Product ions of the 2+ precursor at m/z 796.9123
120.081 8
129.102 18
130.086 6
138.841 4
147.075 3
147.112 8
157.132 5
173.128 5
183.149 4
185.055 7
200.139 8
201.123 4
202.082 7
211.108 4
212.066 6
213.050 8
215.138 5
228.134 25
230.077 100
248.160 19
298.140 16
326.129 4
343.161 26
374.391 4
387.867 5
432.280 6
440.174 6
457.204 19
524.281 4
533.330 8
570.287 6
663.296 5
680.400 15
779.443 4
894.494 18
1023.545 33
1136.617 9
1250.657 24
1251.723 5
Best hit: DNINIEDVFTAITK
Assignment confidence: 0.99
Alternative assignments: none in contention
Mods: none
Molecular formula: C70H113N17O25
Theoretical neutral mass: 1591.8094 Da
Error: +0.4 ppm
Source protein: Ras-related protein Rab-35 (TRIADDRAFT_29233, B3S520)
Explained peaks:
immonium F	120.081
y(1)-H2O	129.102
y(1)-NH3	130.086
y(1)	147.112
int. NI-CO	200.139
a(2)	202.082
b(2)-H2O	212.066
b(2)-NH3	213.050
int. IT	215.138
int. NI	228.134
b(2)	230.077
y(2)	248.160
b(3)-NH3	326.129
b(3)	343.161
y(4)	432.280
b(4)-NH3	440.174
b(4)	457.204
y(5)	533.330
b(5)	570.287
y(6)	680.400
y(8)	894.494
y(9)	1023.545
y(10)	1136.617
y(11)	1250.657

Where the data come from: Sample from Trichoplax sp. H2. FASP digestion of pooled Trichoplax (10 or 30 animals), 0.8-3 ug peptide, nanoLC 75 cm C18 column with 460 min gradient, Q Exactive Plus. Conditions of this sample: material: whole animals. The sample was digested using trypsin. Fragmentation was done with HCD.